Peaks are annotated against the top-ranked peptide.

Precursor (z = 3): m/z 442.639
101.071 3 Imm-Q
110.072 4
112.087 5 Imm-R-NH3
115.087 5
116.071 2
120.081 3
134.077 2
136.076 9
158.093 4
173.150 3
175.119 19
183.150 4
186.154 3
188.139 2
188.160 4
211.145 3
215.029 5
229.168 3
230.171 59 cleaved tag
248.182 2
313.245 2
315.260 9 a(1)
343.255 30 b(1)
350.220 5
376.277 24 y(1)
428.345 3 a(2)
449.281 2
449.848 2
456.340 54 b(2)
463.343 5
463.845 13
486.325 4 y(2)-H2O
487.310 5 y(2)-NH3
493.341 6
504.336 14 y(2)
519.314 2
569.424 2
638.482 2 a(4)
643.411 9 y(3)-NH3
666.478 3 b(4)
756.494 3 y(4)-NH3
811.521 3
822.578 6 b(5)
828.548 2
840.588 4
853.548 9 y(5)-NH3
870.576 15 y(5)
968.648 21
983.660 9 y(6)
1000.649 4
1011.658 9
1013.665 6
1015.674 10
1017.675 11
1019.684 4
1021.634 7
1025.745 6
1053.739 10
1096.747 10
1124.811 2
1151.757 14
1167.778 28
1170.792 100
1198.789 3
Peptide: [+229.1629]-LIPLRQK[+229.1629] (confidence 0.50); or [+229.1629]-LLPLRQK[+229.1629] (confidence 0.45)
Leucine and isoleucine cannot be told apart here.

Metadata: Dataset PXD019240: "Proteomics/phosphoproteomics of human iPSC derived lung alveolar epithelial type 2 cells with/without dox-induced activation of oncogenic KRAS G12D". Species of origin: Homo sapiens. For digestion, trypsin was used. The spectra were recorded on Q Exactive HF-X. Multiply charged fragments may be listed at their singly charged m/z, since the data were charge-deconvoluted.